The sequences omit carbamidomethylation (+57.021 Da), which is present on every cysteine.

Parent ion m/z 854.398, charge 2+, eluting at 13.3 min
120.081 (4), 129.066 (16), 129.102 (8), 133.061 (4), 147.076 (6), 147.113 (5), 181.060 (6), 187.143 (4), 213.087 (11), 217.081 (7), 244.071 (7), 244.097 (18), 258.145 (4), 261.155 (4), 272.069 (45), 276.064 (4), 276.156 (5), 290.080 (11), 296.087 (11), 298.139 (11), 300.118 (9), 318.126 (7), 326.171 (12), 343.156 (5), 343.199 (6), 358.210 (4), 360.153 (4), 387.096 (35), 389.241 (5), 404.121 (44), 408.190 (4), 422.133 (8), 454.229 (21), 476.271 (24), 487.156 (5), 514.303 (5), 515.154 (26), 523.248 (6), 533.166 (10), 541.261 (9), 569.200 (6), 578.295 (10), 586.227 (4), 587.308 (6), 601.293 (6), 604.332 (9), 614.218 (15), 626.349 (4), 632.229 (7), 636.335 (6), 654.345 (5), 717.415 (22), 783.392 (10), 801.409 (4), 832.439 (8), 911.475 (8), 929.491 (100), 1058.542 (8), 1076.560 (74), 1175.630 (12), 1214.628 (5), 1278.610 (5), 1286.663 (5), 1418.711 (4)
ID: ECDQVFPDLQSLEK
Conf.: 0.99
Alternative assignments: none
Mods: only the fixed ones; Theoretical neutral mass: 1706.7822 Da; Share of listed intensity explained: 73%; Bonds covered: 11 of 13; Neutral mass: 1706.781 Da; Stretches of unproven order: E1-C2, D3-Q4
Marked peaks:
120.081 4 imm. F
129.066 16 n/a
129.102 8 y1-H2O
133.061 4 n/a
147.076 6 n/a
147.113 5 y1
181.060 6 n/a
187.143 4 n/a
213.087 11 PD internal
217.081 7 n/a
244.071 7 n/a
244.097 18 n/a
258.145 4 y2-H2O
261.155 4 n/a
272.069 45 b2-H2O
276.064 4 CD internal
276.156 5 y2
290.080 11 b2
296.087 11 n/a
298.139 11 n/a
300.118 9 n/a
318.126 7 n/a
326.171 12 PDL internal
343.156 5 n/a
343.199 6 n/a
358.210 4 n/a
360.153 4 FPD internal
387.096 35 b3-H2O
389.241 5 y3
404.121 44 CDQ internal
408.190 4 n/a
422.133 8 n/a
454.229 21 PDLQ internal
476.271 24 y4
487.156 5 n/a
514.303 5 n/a
515.154 26 b4-H2O
523.248 6 n/a
533.166 10 b4
541.261 9 PDLQS internal
569.200 6 n/a
578.295 10 n/a
586.227 4 n/a
587.308 6 y5-NH3
601.293 6 n/a
604.332 9 y5
614.218 15 b5-H2O
626.349 4 n/a
632.229 7 b5
636.335 6 n/a
654.345 5 PDLQSL internal
717.415 22 y6
783.392 10 n/a
801.409 4 n/a
832.439 8 y7
911.475 8 y8-H2O
929.491 100 y8
1058.542 8 y9-H2O
1076.560 74 y9
1175.630 12 y10
1214.628 5 n/a
1278.610 5 n/a
1286.663 5 y11-NH3
1418.711 4 y12

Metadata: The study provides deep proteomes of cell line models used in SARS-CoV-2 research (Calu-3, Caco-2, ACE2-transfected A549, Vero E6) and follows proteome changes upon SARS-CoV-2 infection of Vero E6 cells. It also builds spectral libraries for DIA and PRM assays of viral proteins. Experimental condition: material: cells. The protease used was trypsin. Instrument = Orbitrap Fusion Lumos.